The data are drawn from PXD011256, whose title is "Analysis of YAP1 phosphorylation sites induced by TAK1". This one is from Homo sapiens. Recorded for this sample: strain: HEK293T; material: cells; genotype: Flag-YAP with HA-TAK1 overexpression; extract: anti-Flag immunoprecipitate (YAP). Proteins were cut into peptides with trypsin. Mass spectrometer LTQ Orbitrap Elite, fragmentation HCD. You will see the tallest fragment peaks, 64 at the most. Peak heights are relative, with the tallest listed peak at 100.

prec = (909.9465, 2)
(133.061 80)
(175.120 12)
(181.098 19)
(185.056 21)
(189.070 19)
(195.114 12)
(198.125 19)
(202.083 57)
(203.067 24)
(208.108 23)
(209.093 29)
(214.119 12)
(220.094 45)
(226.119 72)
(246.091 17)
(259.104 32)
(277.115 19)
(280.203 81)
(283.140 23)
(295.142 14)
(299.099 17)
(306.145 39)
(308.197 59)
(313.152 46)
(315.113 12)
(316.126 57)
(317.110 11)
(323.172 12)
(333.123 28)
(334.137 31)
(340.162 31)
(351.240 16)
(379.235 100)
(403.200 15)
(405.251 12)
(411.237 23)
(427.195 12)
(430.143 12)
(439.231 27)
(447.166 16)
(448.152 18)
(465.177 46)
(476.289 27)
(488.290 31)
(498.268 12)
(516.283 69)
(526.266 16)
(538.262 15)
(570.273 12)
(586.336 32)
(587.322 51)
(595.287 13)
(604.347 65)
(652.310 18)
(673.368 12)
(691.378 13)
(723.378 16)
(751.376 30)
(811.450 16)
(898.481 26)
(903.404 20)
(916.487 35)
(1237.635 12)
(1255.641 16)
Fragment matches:
mz,ion
133.06,y1
220.09,y2
277.12,y3
334.14,y4
465.18,y5
903.40,y10
226.12,b2
323.17,b3
604.35,b6
916.49,b9
1255.64,b13
202.08,y2-H2O
203.07,y2-NH3
259.10,y3-H2O
316.13,y4-H2O
317.11,y4-NH3
447.17,y5-H2O
448.15,y5-NH3
208.11,b2-H2O
209.09,b2-NH3
306.15,b3-NH3
403.20,b4-NH3
516.28,b5-NH3
586.34,b6-H2O
587.32,b6-NH3
811.45,b8-H2O
898.48,b9-H2O
1237.64,b13-H2O
198.13,a2
189.07,int MG
195.11,int PP
214.12,int GGV
246.09,int MGG
283.14,int PQG
295.14,int PQS-H2O
308.20,int PPL
313.15,int PQS
333.12,int MGGS
340.16,int PQGG
379.24,int PPLA
405.25,int PPPL
439.23,int PQGGV
476.29,int PPPLA
538.26,int PQSPQ
570.27,int PQGGVM
595.29,int PQSPQG
What it could be:
1. QPPPLAPQSPQGGVMGGSN (confidence 0.99)
Modified residues: none; Precursor error: +3.0 ppm; Protein's organism: Homo sapiens; Measured neutral mass: 1817.878 Da; Order not shown by the fragments: Q1-P2, P4-A6, P7-S9, P10-G13